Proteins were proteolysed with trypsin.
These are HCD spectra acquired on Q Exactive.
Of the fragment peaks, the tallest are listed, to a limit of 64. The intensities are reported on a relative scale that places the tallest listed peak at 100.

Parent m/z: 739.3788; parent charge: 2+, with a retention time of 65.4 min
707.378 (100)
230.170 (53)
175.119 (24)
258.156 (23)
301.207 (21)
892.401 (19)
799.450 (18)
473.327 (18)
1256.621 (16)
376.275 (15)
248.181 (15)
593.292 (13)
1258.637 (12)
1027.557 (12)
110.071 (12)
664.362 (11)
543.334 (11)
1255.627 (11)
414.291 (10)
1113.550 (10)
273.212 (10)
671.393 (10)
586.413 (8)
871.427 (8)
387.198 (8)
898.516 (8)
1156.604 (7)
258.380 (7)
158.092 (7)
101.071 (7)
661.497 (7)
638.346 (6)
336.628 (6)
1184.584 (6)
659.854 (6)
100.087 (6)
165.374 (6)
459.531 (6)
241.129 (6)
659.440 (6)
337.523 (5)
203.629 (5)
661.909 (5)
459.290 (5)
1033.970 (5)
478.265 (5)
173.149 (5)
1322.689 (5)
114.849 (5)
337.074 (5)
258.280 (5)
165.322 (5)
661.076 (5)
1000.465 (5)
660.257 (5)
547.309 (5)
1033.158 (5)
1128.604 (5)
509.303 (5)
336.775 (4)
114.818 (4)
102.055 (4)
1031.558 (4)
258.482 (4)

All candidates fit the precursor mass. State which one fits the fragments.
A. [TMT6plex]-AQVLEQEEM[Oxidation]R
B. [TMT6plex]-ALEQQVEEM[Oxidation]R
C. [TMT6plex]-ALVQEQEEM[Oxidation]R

B, [TMT6plex]-ALEQQVEEM[Oxidation]R. The b and y ion matches total 5 for A, 9 for B and 6 for C.

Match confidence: almost certain
Fragment annotation:
y1	175.119
b1	301.207
b2	414.291
b3	543.334
b4	671.393
b5	799.450
b6	898.516
b7	1027.557
b8	1156.604
y1-NH3	158.092
y2-CH4SO	258.156
y3-CH4SO	387.198
y7-CH4SO	871.427
y8-CH4SO	1000.465
y9-CH4SO	1113.550
a1	273.212
a8	1128.604
prec-CH4SO++	707.378
immonium Q	101.071
immonium E	102.055
tag ion	230.170